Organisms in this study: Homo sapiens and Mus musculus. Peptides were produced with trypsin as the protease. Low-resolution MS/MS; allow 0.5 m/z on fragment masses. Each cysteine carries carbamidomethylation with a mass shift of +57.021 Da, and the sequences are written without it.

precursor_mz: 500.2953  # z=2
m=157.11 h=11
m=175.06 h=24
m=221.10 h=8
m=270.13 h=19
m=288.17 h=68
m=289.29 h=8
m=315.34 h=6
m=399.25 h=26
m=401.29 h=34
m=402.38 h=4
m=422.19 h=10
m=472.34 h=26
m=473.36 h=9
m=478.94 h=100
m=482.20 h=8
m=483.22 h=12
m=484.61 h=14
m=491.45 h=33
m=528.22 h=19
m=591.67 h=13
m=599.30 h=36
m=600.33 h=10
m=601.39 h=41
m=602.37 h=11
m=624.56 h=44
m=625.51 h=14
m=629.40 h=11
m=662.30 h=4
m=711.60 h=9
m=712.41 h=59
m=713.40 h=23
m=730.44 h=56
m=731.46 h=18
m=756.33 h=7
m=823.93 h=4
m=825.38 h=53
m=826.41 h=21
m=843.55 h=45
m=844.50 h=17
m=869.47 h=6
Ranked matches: {"(carb)-LLEEALLR": "highly likely"}
Formula: C44H78N12O14
Calculated mass: 998.5760 Da
Share of listed intensity explained: 69%
Cleavages seen: 7 of 7
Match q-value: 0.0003
Residues whose order the peaks leave open: none
Fragment annotation:
m/z 157.11: b1
m/z 175.06: y1
m/z 270.13: b2
m/z 288.17: y2
m/z 399.25: b3
m/z 401.29: y3
m/z 402.38: y3 iso1
m/z 422.19: y7 2+
m/z 472.34: y4
m/z 473.36: y4 iso1
m/z 491.45: precursor-H2O 2+
m/z 528.22: b4
m/z 599.30: b5
m/z 600.33: b5 iso1
m/z 601.39: y5
m/z 602.37: y5 iso1
m/z 712.41: b6
m/z 730.44: y6
m/z 731.46: y6 iso1
m/z 825.38: b7
m/z 826.41: b7 iso1
m/z 843.55: y7
m/z 844.50: y7 iso1